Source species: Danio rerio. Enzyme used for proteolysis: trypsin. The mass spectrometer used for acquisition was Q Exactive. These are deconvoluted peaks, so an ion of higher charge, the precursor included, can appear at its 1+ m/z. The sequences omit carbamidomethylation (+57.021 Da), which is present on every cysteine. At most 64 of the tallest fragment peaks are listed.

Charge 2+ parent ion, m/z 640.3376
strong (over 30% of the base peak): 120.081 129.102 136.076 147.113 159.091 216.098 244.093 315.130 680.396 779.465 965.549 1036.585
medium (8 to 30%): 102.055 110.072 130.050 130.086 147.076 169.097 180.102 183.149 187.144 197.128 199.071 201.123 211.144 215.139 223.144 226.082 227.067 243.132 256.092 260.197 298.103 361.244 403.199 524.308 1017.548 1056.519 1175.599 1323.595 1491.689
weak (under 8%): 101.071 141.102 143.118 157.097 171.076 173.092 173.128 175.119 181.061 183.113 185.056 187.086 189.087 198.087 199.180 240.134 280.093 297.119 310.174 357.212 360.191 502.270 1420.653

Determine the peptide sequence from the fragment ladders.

The precursor at m/z 640.3376 with charge 2+ has a neutral mass of 1278.661 Da.

y ions: C-terminus first, starting mass water plus a proton (19.018):
y1 147.113: +128.095 = K
y2 260.197: +113.084 = L/I
y3 361.244: +101.047 = T
y4 524.308: +163.064 = Y
y? 680.396: +156.088 = a gap consistent with R, or G + V
y? 779.465: +99.069 = V
y? 965.549: +186.084 = W
y? 1036.585: +71.036 = A
From the final y ion to the whole peptide (MH+): 243.08 = a gap consistent with D + Q, or E + N, or G + W

b ions in order from the N-terminus, measured from a proton (1.007):
b2 244.093: +243.086 = a gap consistent with D + Q, or E + N, or G + W
b3 315.130: +71.037 = A

Result: [243.086]AWV[156.088]YTLK, incomplete where a mass is shown. Each L may be isoleucine.

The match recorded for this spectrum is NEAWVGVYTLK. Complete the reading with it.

The gap of 243.086 is NE, calculated 243.086.
The gap of 156.088 is GV, calculated 156.090.
Peptide mass: 1278.661 Da (calculated).

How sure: very high, 99%
Assigned peaks: 147.113 y(1), 260.197 y(2), 361.244 y(3), 524.308 y(4), 680.396 y(6), 779.465 y(7), 965.549 y(8), 1036.585 y(9), 244.093 b(2), 315.130 b(3), 129.102 y(1)-H2O, 130.086 y(1)-NH3, 226.082 b(2)-H2O, 227.067 b(2)-NH3, 297.119 b(3)-H2O, 298.103 b(3)-NH3, 216.098 a(2), 157.097 internal-VG, 187.144 internal-TL-CO, 197.128 internal-TL-H2O, 215.139 internal-TL, 102.055 imm. E, 136.076 imm. Y, 159.091 imm. W